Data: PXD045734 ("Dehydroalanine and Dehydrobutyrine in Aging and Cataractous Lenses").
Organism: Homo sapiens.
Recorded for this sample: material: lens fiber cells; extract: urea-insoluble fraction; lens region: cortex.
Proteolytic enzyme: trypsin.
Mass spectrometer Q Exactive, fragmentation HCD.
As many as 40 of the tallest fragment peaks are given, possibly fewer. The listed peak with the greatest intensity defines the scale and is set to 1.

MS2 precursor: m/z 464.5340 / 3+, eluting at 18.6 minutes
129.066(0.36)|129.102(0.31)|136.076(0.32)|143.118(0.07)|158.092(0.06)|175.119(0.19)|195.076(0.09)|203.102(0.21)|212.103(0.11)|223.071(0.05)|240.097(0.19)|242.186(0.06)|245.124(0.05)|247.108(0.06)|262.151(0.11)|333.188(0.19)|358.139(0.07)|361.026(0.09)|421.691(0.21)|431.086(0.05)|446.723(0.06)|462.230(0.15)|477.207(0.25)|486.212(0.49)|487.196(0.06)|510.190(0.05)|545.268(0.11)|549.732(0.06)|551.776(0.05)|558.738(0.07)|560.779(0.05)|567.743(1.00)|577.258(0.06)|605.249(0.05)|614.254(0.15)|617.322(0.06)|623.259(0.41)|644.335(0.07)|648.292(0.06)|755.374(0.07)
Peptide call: EQYEH[Carbamidomethyl]ADEASR [90%]
Formula: C56H82N18O24 | Theoretical neutral mass: 1390.5749 Da | Precursor mass error: +3.8 ppm | Bonds covered: 9 of 10 | Source protein: Filensin (BFSP1, Q12934) | Residues: 13-23 | Species: Homo sapiens | Precursor neutral mass: 1390.580 Da | Residues the ladder does not order: E1-Q2
Ion assignments:
imm(Y) 136.08
y_1-NH3 158.09
y_1 175.12
b_2-H2O 240.10
y_2-NH3 245.12
y_2 262.15
y_3 333.19
y_7^2 421.69
y_4 462.23
y_8-H2O^2 477.21
y_8^2 486.21
int YEH[Carbamidomethyl] 487.20
int EH[Carbamidomethyl]AD 510.19
y_9-H2O^2 558.74
y_9^2 567.74
y_5 577.26
y_10-NH3^2 623.26
y_6 648.29